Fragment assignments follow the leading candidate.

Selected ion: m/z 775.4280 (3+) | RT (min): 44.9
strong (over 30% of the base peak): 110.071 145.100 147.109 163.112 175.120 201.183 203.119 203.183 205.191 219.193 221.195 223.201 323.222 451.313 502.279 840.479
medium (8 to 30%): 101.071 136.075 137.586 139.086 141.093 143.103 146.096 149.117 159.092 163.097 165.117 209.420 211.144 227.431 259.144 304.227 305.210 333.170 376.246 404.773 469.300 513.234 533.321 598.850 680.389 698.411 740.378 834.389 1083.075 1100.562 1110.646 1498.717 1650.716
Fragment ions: y1+ +R 175.120, y3++ +MV 203.119, y4+ +P 502.279, y7+ +PLQ 840.479, y9+ +ME 1100.562, b1+ +[+304.2054]-A 376.246, b2++ +K[+304.2054] 404.773, b3++ +E 469.300, y12-H2O+ 1498.717, imm(Q) 101.071, imm(W) 159.092
Best candidate: [+304.2054]-AK[+304.2054]ETWMEPLQPMVR (99%)
Mods: an iTRAQ 8-plex tag on the N-terminus and an iTRAQ 8-plex tag on K2
Monoisotopic mass: 2323.2642 Da
Precursor error: -0.9 ppm
Share of listed intensity explained: 24%
Backbone bonds with an ion: 8 of 13
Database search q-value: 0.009
Neutral mass: 2323.262 Da
Order not fixed by the main ion series: T4-W5, M6-E7, P8-Q10, M12-V13

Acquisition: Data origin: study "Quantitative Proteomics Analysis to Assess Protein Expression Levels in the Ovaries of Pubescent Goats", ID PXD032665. Organism: Capra hircus. Recorded for this sample: strain: Anhui white goat; material: ovary; itraq mix: prepubertal and pubertal ovaries. The proteins had been digested by trypsin. These spectra were measured on Q Exactive HF.